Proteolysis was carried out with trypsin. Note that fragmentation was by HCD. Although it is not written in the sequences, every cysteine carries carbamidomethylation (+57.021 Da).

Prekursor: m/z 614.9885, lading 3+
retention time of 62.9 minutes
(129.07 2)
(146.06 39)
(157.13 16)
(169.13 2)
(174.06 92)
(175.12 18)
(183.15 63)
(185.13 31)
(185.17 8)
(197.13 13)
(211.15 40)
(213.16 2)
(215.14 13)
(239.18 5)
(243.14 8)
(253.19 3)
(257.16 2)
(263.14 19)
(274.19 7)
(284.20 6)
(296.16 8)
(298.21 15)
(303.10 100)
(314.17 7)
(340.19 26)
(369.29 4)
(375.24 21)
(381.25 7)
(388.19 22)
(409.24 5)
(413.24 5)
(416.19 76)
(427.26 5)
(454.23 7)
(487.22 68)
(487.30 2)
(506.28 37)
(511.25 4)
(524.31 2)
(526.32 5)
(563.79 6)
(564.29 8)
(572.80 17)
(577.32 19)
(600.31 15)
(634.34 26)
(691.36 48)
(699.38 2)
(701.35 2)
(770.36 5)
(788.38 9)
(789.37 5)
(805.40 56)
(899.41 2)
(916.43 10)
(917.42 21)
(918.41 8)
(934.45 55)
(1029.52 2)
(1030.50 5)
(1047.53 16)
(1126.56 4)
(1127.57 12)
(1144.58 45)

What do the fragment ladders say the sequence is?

Given a precursor m/z of 614.9885 and a charge of 3+, the neutral mass equals 1841.944 Da.

Series: y; read from: C-terminus; start: water plus a proton (19.018):
y1 175.12: +156.10 = R
y2 274.19: +99.07 = V
y3 375.24: +101.05 = T
y4 506.28: +131.04 = M
y5 577.32: +71.04 = A
y6 634.34: +57.02 = G
y7 691.36: +57.02 = G
y8 805.40: +114.04 = N
y9 934.45: +129.05 = E
y10 1047.53: +113.08 = L/I
y11 1144.58: +97.05 = P
Last y -> MH+ (whole peptide): 698.37 = a stretch of undetermined residues

Series: b; read from: N-terminus; start: a proton (1.007):
b1 174.06: +173.05 = M with the terminal +42.01
b2 303.10: +129.04 = E
b3 416.19: +113.09 = L/I
b4 487.22: +71.03 = A
b5 600.31: +113.09 = L/I
b6 699.38: +99.07 = V

Result: (+42.01)-MEIALVPLENGGAMTVR, 1841.938 Da (calculated). Telling L from I takes more than these masses.

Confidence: 0.99
Fragment assignments: 175.12 = y1, 274.19 = y2, 375.24 = y3, 506.28 = y4, 577.32 = y5, 634.34 = y6, 691.36 = y7, 805.40 = y8, 934.45 = y9, 1047.53 = y10, 1144.58 = y11, 572.80 = y11^2+, 174.06 = b1, 303.10 = b2, 416.19 = b3, 487.22 = b4, 600.31 = b5, 699.38 = b6, 257.16 = y2-NH3, 788.38 = y8-NH3, 916.43 = y9-H2O, 917.42 = y9-NH3, 1029.52 = y10-H2O, 1030.50 = y10-NH3, 1126.56 = y11-H2O, 1127.57 = y11-NH3, 563.79 = y11-H2O^2+, 564.29 = y11-NH3^2+, 146.06 = a1, 388.19 = a3, 129.07 = int(GA), 157.13 = int(IA-CO), 169.13 = int(VP-CO), 183.15 = int(PL-CO), 185.13 = int(IA), 185.17 = int(LV-CO), 197.13 = int(VP), 211.15 = int(PL), 213.16 = int(LV), 215.14 = int(EI-CO), 243.14 = int(EI), 284.20 = int(ALV), 296.16 = int(EIA-H2O), 298.21 = int(IAL), 314.17 = int(EIA), 340.19 = int(PLE), 381.25 = int(ALVP), 427.26 = int(EIAL), 454.23 = int(PLEN), 511.25 = int(PLENG)